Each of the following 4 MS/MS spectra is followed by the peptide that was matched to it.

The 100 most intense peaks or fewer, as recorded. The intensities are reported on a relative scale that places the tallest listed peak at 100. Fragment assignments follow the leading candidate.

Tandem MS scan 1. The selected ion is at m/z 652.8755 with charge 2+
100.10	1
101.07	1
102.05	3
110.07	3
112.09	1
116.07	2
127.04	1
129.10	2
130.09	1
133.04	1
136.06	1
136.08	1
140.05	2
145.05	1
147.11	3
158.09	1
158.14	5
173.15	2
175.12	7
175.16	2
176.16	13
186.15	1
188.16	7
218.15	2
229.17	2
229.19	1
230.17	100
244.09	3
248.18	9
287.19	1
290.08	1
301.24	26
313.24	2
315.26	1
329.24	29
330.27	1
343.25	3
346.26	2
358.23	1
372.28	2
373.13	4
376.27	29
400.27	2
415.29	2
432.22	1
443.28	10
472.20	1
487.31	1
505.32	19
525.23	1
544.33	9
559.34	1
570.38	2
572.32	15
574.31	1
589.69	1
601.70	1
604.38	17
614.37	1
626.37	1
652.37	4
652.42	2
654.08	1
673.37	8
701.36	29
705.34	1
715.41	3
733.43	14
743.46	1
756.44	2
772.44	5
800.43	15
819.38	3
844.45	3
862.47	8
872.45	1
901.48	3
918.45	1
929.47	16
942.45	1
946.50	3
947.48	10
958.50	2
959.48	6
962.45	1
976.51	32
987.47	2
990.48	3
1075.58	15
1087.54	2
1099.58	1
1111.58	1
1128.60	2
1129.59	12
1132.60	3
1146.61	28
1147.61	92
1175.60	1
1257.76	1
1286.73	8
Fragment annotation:
102.05 → immonium E
230.17 → tag ion
244.09 → NE internal
301.24 → a1
329.24 → b1
373.13 → NEE internal
376.27 → y1
415.29 → a2
443.28 → b2
472.20 → NEEV internal
487.31 → y2-H2O
505.32 → y2
544.33 → a3
572.32 → b3
604.38 → y3
673.37 → a4
701.36 → b4
715.41 → y4-H2O
733.43 → y4
772.44 → a5
800.43 → b5
844.45 → y5-H2O
862.47 → y5
901.48 → a6
929.47 → b6
958.50 → y6-H2O
959.48 → y6-NH3
976.51 → y6
Call: [+229.1629]-VNEEVEK[+229.1629] [firm, 99%]
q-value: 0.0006 | Neutral mass: 1303.736 Da

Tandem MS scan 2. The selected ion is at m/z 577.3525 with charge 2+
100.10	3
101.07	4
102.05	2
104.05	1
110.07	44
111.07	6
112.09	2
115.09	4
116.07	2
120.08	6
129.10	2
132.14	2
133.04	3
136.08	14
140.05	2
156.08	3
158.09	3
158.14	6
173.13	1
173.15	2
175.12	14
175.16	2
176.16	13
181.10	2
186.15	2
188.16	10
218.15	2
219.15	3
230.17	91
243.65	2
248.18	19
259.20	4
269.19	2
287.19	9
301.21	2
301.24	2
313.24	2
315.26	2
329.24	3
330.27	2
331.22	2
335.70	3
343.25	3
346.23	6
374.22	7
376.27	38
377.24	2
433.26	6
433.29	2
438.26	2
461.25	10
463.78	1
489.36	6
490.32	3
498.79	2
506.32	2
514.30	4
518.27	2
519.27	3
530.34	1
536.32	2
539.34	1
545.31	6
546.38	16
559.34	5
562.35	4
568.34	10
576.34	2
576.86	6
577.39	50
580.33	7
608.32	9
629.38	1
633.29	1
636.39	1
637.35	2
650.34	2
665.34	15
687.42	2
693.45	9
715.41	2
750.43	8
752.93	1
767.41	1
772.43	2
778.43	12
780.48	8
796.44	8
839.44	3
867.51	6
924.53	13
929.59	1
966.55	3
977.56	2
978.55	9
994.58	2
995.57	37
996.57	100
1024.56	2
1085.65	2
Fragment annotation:
120.08 → immonium F
230.17 → tag ion
259.20 → a1
287.19 → b1
346.23 → a2
374.22 → b2
376.27 → y1
433.26 → a3
461.25 → b3
489.36 → y2
546.38 → y3
568.34 → precursor-H2O++
580.33 → a4
608.32 → b4
637.35 → a5
665.34 → b5
693.45 → y4
750.43 → a6
778.43 → b6
780.48 → y5
867.51 → y6
Call: [+229.1629]-GSSFGLK[+229.1629] [firm, 99%]
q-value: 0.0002 | Neutral mass: 1152.690 Da

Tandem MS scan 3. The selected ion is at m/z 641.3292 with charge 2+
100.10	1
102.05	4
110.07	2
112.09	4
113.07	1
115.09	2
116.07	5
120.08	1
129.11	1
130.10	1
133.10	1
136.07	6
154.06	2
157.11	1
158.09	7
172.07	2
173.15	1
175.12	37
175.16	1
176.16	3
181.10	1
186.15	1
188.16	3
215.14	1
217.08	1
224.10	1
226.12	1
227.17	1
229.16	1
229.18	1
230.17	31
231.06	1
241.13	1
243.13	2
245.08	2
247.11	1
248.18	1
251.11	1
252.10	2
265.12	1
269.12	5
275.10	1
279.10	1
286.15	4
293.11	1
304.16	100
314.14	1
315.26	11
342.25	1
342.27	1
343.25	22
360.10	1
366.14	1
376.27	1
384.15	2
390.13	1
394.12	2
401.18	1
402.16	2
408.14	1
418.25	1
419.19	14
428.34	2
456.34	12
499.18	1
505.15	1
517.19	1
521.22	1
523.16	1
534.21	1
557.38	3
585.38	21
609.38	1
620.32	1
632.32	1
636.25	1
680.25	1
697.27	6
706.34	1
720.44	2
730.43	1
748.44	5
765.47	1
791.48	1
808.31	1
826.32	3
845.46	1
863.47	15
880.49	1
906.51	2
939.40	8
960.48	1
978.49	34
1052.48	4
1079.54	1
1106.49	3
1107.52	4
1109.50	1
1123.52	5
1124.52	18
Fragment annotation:
102.05 → immonium E
112.09 → immonium R-NH3
129.11 → immonium R
136.07 → immonium Y
157.11 → y1-H2O
158.09 → y1-NH3
175.12 → y1
215.14 → LE-CO internal
217.08 → DE-CO internal
230.17 → tag ion
231.06 → DD internal
243.13 → LE internal
245.08 → DE internal
265.12 → EY-CO internal
275.10 → EY-H2O internal
279.10 → YD internal
286.15 → y2-H2O
293.11 → EY internal
304.16 → y2
315.26 → a1
343.25 → b1
360.10 → DDE internal
390.13 → EYD-H2O internal
394.12 → YDD internal
401.18 → y3-H2O
402.16 → y3-NH3
408.14 → EYD internal
419.19 → y3
428.34 → a2
456.34 → b2
517.19 → y4-NH3
521.22 → LEYD internal
523.16 → EYDD internal
534.21 → y4
557.38 → a3
585.38 → b3
632.32 → precursor-H2O++
680.25 → y5-NH3
697.27 → y5
720.44 → a4
730.43 → b4-H2O
748.44 → b4
808.31 → y6-H2O
826.32 → y6
845.46 → b5-H2O
863.47 → b5
939.40 → y7
960.48 → b6-H2O
978.49 → b6
Call: [+229.1629]-LLEYDDER [firm, 99%]
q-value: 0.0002 | Neutral mass: 1280.644 Da

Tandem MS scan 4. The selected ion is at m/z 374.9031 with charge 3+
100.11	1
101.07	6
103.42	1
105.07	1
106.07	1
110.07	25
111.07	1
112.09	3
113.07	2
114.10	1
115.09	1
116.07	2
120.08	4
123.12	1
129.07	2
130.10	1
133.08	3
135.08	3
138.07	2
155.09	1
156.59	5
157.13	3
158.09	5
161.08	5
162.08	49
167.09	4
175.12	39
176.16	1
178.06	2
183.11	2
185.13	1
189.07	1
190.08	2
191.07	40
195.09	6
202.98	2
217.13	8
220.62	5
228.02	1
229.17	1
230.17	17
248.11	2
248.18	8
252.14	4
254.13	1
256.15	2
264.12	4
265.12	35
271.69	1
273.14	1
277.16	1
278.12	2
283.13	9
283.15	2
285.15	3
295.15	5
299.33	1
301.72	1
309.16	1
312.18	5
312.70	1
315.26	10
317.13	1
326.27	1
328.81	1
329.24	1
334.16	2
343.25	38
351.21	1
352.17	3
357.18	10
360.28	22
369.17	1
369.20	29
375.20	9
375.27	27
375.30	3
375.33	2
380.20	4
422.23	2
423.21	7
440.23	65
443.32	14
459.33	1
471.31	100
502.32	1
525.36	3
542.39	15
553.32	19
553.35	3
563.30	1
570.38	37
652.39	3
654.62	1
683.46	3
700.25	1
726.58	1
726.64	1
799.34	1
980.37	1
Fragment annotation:
101.07 → immonium Q
110.07 → immonium H
111.07 → immonium H iso1
112.09 → immonium R-NH3
129.07 → AG internal
156.59 → y2++
157.13 → LA-CO internal
158.09 → y1-NH3
167.09 → GH-CO internal
175.12 → y1
185.13 → LA internal
195.09 → GH internal
220.62 → y4++
230.17 → tag ion
277.16 → y5++
295.15 → y2-NH3
312.18 → y2
315.26 → a1
343.25 → b1
352.17 → y3-NH3
369.20 → y3
422.23 → y4-H2O
423.21 → y4-NH3
440.23 → y4
443.32 → a2
471.31 → b2
542.39 → a3
553.32 → y5
553.35 → b3-NH3
570.38 → b3
652.39 → y6
683.46 → b4
Call: [+229.1629]-IQVLAGHR [firm, 99%]
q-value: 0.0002 | Neutral mass: 1121.687 Da

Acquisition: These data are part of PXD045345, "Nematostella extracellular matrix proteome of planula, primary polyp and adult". The sample material stems from Nematostella vectensis. Protease used: trypsin. Spectra from Q Exactive.